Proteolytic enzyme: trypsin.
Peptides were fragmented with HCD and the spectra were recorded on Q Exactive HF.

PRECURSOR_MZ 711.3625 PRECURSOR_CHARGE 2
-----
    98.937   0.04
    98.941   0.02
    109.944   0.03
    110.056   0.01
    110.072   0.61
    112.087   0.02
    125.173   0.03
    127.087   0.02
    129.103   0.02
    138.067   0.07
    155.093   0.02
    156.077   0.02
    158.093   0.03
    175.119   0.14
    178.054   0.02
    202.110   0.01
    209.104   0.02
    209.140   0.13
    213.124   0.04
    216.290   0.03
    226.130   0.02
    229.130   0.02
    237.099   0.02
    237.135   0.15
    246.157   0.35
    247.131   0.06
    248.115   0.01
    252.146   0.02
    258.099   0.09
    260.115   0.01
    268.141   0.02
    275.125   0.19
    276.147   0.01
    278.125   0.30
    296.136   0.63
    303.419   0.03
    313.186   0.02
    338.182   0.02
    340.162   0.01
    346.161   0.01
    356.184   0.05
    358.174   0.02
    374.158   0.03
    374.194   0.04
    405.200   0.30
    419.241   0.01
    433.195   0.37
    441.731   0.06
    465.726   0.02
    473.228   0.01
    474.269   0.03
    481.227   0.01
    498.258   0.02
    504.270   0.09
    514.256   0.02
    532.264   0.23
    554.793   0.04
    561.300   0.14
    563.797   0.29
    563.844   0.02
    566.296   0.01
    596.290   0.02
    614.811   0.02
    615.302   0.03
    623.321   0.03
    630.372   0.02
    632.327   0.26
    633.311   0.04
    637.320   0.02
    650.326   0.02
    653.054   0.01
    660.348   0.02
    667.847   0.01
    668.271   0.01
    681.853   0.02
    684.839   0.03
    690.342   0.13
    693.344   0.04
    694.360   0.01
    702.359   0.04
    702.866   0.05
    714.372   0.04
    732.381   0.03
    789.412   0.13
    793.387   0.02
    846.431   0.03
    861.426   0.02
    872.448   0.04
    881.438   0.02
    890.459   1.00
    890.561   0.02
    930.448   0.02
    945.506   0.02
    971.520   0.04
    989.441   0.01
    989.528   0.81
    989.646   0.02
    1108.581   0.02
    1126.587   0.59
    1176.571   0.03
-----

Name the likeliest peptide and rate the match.
SAHHVTVESVEAR
Posterior probability: 0.99

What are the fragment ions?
{"Imm-H": 110.072, "Imm-R-NH3": 112.087, "y1-NH3": 158.093, "y1": 175.119, "internal-AH": 209.104, "internal-HV-CO": 209.140, "y2-NH3": 229.130, "internal-HV": 237.135, "y2": 246.157, "internal-HH-CO": 247.131, "a3": 268.141, "internal-HH": 275.125, "b3-H2O": 278.125, "b3": 296.136, "internal-HVT": 338.182, "internal-AHH": 346.161, "y3-NH3": 358.174, "internal-HHV": 374.194, "a4": 405.200, "b4": 433.195, "b9-H2O++": 465.726, "y4": 474.269, "a5": 504.270, "b5-H2O": 514.256, "b5": 532.264, "y10-H2O++": 554.793, "y5": 561.300, "y10++": 563.797, "b6-H2O": 615.302, "y11-H2O++": 623.321, "y11++": 632.327, "b6": 633.311, "y12++": 667.847, "y6": 690.342, "precursor-H2O++": 702.359, "precursor-H2O++ isotope": 702.866, "b7-H2O": 714.372, "b7": 732.381, "y7": 789.412, "b8": 861.426, "y8-H2O": 872.448, "y8": 890.459, "b9-H2O": 930.448, "y9-H2O": 971.520, "y9": 989.528, "y10-H2O": 1108.581, "y10": 1126.587, "b11": 1176.571}

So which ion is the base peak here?
The ion y8 gives the peak at m/z 890.459; it corresponds to the last 8 residues (TVESVEAR), charge 1+.